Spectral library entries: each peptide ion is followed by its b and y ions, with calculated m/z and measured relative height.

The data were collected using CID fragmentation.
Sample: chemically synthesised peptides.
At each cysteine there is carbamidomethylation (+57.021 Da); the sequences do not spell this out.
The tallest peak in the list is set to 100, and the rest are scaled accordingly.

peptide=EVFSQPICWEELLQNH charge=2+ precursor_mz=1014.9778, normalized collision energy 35
moz = 376.187, abundance = 3, annotation = b3 / moz = 398.178, abundance = 5, annotation = y3 / moz = 463.219, abundance = 1, annotation = b4 / moz = 511.262, abundance = 8, annotation = y4 / moz = 534.759, abundance = 1, annotation = y8 2+ / moz = 591.277, abundance = 8, annotation = b5 / moz = 624.346, abundance = 5, annotation = y5 / moz = 671.316, abundance = 1, annotation = y10 2+ / moz = 688.330, abundance = 1, annotation = b6 / moz = 719.843, abundance = 8, annotation = y11 2+ /
moz = 753.389, abundance = 9, annotation = y6 / moz = 783.872, abundance = 7, annotation = y12 2+ / moz = 801.414, abundance = 5, annotation = b7 / moz = 827.388, abundance = 7, annotation = y13 2+ / moz = 882.432, abundance = 11, annotation = y7 / moz = 900.922, abundance = 19, annotation = y14 2+ / moz = 950.457, abundance = 2, annotation = y15 2+ / moz = 961.445, abundance = 4, annotation = b8 / moz = 1068.511, abundance = 11, annotation = y8 / moz = 1147.524, abundance = 2, annotation = b9 /
moz = 1228.542, abundance = 21, annotation = y9 / moz = 1276.567, abundance = 4, annotation = b10 / moz = 1341.626, abundance = 2, annotation = y10 / moz = 1405.609, abundance = 3, annotation = b11 / moz = 1438.678, abundance = 100, annotation = y11 / moz = 1518.693, abundance = 3, annotation = b12 / moz = 1566.737, abundance = 3, annotation = y12 / moz = 1631.777, abundance = 6, annotation = b13 / moz = 1653.769, abundance = 3, annotation = y13 / moz = 1759.836, abundance = 2, annotation = b14 /
moz = 1800.837, abundance = 1, annotation = y14 / moz = 1873.879, abundance = 1, annotation = b15

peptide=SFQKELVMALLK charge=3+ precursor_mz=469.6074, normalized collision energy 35
moz = 147.113, abundance = 1, annotation = y1 / moz = 187.144, abundance = 1, annotation = y3 2+ / moz = 222.663, abundance = 1, annotation = y4 2+ / moz = 235.108, abundance = 14, annotation = b2 / moz = 246.134, abundance = 1, annotation = b4 2+ / moz = 260.197, abundance = 4, annotation = y2 / moz = 288.183, abundance = 19, annotation = y5 2+ / moz = 310.656, abundance = 3, annotation = b5 2+ / moz = 337.717, abundance = 20, annotation = y6 2+ / moz = 363.166, abundance = 3, annotation = b3 /
moz = 367.198, abundance = 25, annotation = b6 2+ / moz = 373.281, abundance = 10, annotation = y3 / moz = 394.259, abundance = 8, annotation = y7 2+ / moz = 416.732, abundance = 49, annotation = b7 2+ / moz = 444.318, abundance = 30, annotation = y4 / moz = 458.780, abundance = 1, annotation = y8 2+ / moz = 482.252, abundance = 7, annotation = b8 2+ / moz = 491.261, abundance = 3, annotation = b4 / moz = 517.771, abundance = 8, annotation = b9 2+ / moz = 522.828, abundance = 9, annotation = y9 2+ /
moz = 574.313, abundance = 9, annotation = b10 2+ / moz = 575.359, abundance = 89, annotation = y5 / moz = 586.857, abundance = 100, annotation = y10 2+ / moz = 620.304, abundance = 7, annotation = b5 / moz = 630.855, abundance = 5, annotation = b11 2+ / moz = 660.391, abundance = 2, annotation = y11 2+ / moz = 674.427, abundance = 27, annotation = y6 / moz = 733.388, abundance = 28, annotation = b6 / moz = 787.511, abundance = 2, annotation = y7 / moz = 832.456, abundance = 16, annotation = b7 /
moz = 916.554, abundance = 1, annotation = y8 / moz = 963.497, abundance = 1, annotation = b8 / moz = 1034.534, abundance = 1, annotation = b9 / moz = 1147.618, abundance = 1, annotation = b10

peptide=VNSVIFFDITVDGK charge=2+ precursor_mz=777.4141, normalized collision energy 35
moz = 301.151, abundance = 9, annotation = b3 / moz = 319.161, abundance = 8, annotation = y3 / moz = 374.198, abundance = 1, annotation = y7 2+ / moz = 400.219, abundance = 6, annotation = b4 / moz = 418.230, abundance = 10, annotation = y4 / moz = 513.303, abundance = 13, annotation = b5 / moz = 519.277, abundance = 18, annotation = y5 / moz = 521.266, abundance = 1, annotation = y9 2+ / moz = 577.808, abundance = 3, annotation = y10 2+ / moz = 627.342, abundance = 1, annotation = y11 2+ /
moz = 632.361, abundance = 10, annotation = y6 / moz = 660.372, abundance = 9, annotation = b6 / moz = 670.858, abundance = 2, annotation = y12 2+ / moz = 747.388, abundance = 21, annotation = y7 / moz = 807.440, abundance = 4, annotation = b7 / moz = 894.457, abundance = 43, annotation = y8 / moz = 922.467, abundance = 4, annotation = b8 / moz = 1035.551, abundance = 7, annotation = b9 / moz = 1041.525, abundance = 100, annotation = y9 / moz = 1136.599, abundance = 6, annotation = b10 /
moz = 1154.609, abundance = 79, annotation = y10 / moz = 1235.667, abundance = 4, annotation = b11 / moz = 1253.678, abundance = 11, annotation = y11 / moz = 1340.710, abundance = 17, annotation = y12 / moz = 1350.694, abundance = 5, annotation = b12 / moz = 1407.715, abundance = 1, annotation = b13 / moz = 1454.753, abundance = 1, annotation = y13